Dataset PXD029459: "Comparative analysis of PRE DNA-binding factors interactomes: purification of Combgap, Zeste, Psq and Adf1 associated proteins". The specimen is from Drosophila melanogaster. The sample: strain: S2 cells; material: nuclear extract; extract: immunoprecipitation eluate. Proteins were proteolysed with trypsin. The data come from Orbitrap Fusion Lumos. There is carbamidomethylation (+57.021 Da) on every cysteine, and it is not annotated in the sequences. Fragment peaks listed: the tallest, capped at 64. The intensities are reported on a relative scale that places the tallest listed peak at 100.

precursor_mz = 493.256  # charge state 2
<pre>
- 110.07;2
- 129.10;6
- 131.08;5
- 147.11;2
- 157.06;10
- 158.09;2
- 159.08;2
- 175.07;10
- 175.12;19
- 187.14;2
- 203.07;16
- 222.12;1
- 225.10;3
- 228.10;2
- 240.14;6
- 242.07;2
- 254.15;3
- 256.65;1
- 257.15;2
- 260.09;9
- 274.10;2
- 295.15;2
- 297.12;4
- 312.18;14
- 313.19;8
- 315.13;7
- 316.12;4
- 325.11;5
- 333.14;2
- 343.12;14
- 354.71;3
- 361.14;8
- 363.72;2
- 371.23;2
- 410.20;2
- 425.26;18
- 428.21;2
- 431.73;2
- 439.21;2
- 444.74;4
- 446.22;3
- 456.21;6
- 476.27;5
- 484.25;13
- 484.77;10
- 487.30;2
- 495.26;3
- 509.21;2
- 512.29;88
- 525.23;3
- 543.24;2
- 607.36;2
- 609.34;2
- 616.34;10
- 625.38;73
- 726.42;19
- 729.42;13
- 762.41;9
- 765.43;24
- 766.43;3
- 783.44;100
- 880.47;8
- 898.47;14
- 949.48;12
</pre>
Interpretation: SDGTLSIHR
Assignment confidence: firm, 99%
Formula: C40H68N14O15
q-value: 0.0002
Protein: glutamine--fructose-6-phosphate transaminase (isomerizing) (Gfat2, Q9VAW3)
Position in protein: 287-295
Measured neutral mass: 984.497 Da
Residues whose order the peaks leave open: none
What each peak is: 783.44 -> y7 | 512.29 -> y4 | 625.38 -> y5 | 765.43 -> y7-H2O | 175.12 -> y1 | 726.42 -> y6 | 425.26 -> y3 | 203.07 -> b2 | 312.18 -> y2 | 898.47 -> y8 | 343.12 -> b4-H2O | 484.25 -> prec-H2O 2+ | 175.07 -> a2 | 260.09 -> b3 | 313.19 -> y5 2+ | 361.14 -> b4 | 880.47 -> y8-H2O | 456.21 -> b5-H2O | 131.08 -> int GT-CO | 354.71 -> y6-H2O 2+ | 766.43 -> y7-NH3 | 363.72 -> y6 2+ | 110.07 -> immonium H | 607.36 -> y5-H2O | 159.08 -> int GT | 242.07 -> b3-H2O | 274.10 -> int DGT | 543.24 -> b6-H2O | 295.15 -> y2-NH3 | 333.14 -> a4 | 158.09 -> y1-NH3 | 256.65 -> y4 2+